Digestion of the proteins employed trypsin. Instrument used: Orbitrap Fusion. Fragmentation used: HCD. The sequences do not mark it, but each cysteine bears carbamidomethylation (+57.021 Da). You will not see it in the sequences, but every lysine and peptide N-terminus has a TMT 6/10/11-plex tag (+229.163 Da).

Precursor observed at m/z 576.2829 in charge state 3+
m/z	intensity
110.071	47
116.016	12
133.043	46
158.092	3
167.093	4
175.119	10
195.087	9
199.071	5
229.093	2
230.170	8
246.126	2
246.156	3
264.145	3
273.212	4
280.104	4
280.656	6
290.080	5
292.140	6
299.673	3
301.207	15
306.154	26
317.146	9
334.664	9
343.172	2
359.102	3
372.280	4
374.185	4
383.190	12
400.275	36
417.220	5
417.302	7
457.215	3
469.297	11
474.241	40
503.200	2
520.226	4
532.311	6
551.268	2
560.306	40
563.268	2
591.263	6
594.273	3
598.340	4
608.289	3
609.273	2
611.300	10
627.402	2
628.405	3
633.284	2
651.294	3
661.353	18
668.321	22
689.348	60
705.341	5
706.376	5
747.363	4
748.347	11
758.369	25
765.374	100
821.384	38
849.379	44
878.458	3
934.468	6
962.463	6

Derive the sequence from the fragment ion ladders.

Precursor (3+) at m/z 576.2829: neutral mass 1725.827 Da.

Here is the y series, read from the C-terminus and starting from water plus a proton (19.018):
y1 175.119: +156.101 = R
y2 246.156: +71.037 = A
y4 417.220: +171.064 = a gap that fits G + N (order open)
y5 474.241: +57.021 = G
y6 611.300: +137.059 = H
y7 668.321: +57.021 = G
y8 765.374: +97.053 = P
y9 878.458: +113.084 = L/I
Remainder from the last y ion to MH+: 848.38 = a gap of unknown composition

b series, N-terminal end first, starting from the mass of a proton (1.007):
b1 301.207: +300.200 = A with the terminal +229.16
b2 400.275: +99.068 = V
b3 560.306: +160.031 = C(+57.02)
b4 689.348: +129.042 = E
b5 849.379: +160.031 = C(+57.02)
b6 962.463: +113.084 = L/I

Result: AVCECLPGHG[171.064]AR, incomplete where a mass is shown. Each L may be isoleucine.

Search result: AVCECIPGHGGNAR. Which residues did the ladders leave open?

Gap 171.064 -> GN (171.064)
Calculated mass 1725.824 Da; observed 1725.827 Da.

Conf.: 99%
Peak identities: {"immonium H": 110.071, "immonium C(cam)": 133.043, "y1-NH3": 158.092, "int GH-CO": 167.093, "y1": 175.119, "int GH": 195.087, "int GGN": 229.093, "whole tag": 230.170, "y2": 246.156, "a1": 273.212, "int CE": 290.080, "int PGH": 292.140, "b1": 301.207, "y6(2+)": 306.154, "y7(2+)": 334.664, "y3-NH3": 343.172, "a2": 372.280, "y8(2+)": 383.190, "b2": 400.275, "y4": 417.220, "y5-NH3": 457.215, "y5": 474.241, "int PGHGGN": 520.226, "a3": 532.311, "b3": 560.306, "y6-NH3": 594.273, "y6": 611.300, "y7-NH3": 651.294, "a4": 661.353, "y7": 668.321, "b4": 689.348, "y8-NH3": 748.347, "y8": 765.374, "a5": 821.384, "b5": 849.379, "y9": 878.458, "a6": 934.468, "b6": 962.463}